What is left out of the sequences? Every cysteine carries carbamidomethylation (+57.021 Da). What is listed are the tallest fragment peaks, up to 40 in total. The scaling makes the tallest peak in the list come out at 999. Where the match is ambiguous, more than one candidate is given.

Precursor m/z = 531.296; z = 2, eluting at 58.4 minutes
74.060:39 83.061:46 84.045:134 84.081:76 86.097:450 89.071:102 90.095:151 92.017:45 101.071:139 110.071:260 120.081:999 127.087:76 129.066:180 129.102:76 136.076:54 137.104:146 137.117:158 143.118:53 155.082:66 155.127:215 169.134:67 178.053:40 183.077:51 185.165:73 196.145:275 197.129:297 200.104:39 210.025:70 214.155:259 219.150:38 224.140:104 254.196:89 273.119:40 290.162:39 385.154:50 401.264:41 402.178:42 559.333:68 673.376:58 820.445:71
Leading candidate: QIFNGTFVK(+8)
Est. probability: 0.99
Modified residues: a heavy SILAC label on K9
Formula: C44[13C]6H76N10[15N]2O13
Monoisotopic mass: 1060.5797 Da
Backbone bonds with an ion: 6 of 8
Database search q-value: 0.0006
Neutral mass: 1060.577 Da
Residues whose order the peaks leave open: Q1-I2, G5-T6
Interpreted peaks:
74.060 39 imm(T)
83.061 46 none
84.045 134 imm(Q-NH3)
84.081 76 none
86.097 450 imm(L/I)
89.071 102 none
90.095 151 none
92.017 45 none
101.071 139 a1
110.071 260 none
120.081 999 imm(F)
127.087 76 none
129.066 180 none
129.102 76 none
136.076 54 none
137.104 146 none
137.117 158 y1-H2O
143.118 53 none
155.082 66 none
155.127 215 y1
169.134 67 none
178.053 40 none
183.077 51 none
185.165 73 none
196.145 275 none
197.129 297 none
200.104 39 none
210.025 70 none
214.155 259 a2
219.150 38 none
224.140 104 b2-H2O
254.196 89 y2
273.119 40 internal NGT
290.162 39 none
385.154 50 none
401.264 41 y3
402.178 42 none
559.333 68 y5
673.376 58 y6
820.445 71 y7

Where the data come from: Organism of origin: Homo sapiens. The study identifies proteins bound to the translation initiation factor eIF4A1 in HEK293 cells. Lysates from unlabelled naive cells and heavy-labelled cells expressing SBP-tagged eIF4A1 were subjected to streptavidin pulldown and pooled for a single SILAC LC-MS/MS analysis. SILAC labelling (light naive, heavy SBP-eIF4A1); streptavidin pulldown from lysates; pulldowns pooled; LC-MS/MS on Q Exactive. Sample conditions: strain: HEK293; material: cells; extract: streptavidin pulldown; silac mix: light naive cells vs heavy SBP-tagged eIF4A1-expressing cells. The digest was prepared with trypsin. Spectra from Q Exactive.